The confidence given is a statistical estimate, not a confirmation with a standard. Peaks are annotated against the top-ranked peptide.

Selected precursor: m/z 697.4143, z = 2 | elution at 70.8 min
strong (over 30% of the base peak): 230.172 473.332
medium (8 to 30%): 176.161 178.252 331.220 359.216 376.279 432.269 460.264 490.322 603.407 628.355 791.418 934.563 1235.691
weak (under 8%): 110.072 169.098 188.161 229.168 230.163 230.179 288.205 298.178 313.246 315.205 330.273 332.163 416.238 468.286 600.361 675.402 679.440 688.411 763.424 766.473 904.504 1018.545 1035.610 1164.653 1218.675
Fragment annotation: y1 +K(+229.16) = 376.279, y2 +N = 490.322, y3 +I = 603.407, y4 +Y = 766.473, y6 +PA = 934.563, y7 +T = 1035.610, b1 +(+229.16)-E = 359.216, b2 +T = 460.264, b4 +PA = 628.355, b5 +Y = 791.418, b6 +I = 904.504, b7 +N = 1018.545, a1 = 331.220, a2 = 432.269, a4 = 600.361, a5 = 763.424, precursor-H2O++ = 688.411, int PAY = 332.163, tag ion = 230.172
First choice: (+229.16)-ETPAYINK(+229.16), very strong, 99%
Modified residues: a TMT 6/10/11-plex tag on the N-terminus and a TMT 6/10/11-plex tag on K8; Mass error: +8.7 ppm; Matched intensity: 57%; Bonds covered: 6 of 7; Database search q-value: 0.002; Species: Desulfitobacterium hafniense; Observed mass: 1392.814 Da; Stretches of unproven order: P3-A4

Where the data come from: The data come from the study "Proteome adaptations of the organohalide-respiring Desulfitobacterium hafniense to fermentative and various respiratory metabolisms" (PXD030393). The material is from Desulfitobacterium hafniense DCB-2. Recorded for this sample: strain: DCB-2; material: cells; extract: OFF-Gel peptide fraction; fraction: 03. Proteins were cut into peptides with trypsin. For these measurements the instrument was Orbitrap Fusion Lumos and fragmentation was done by HCD.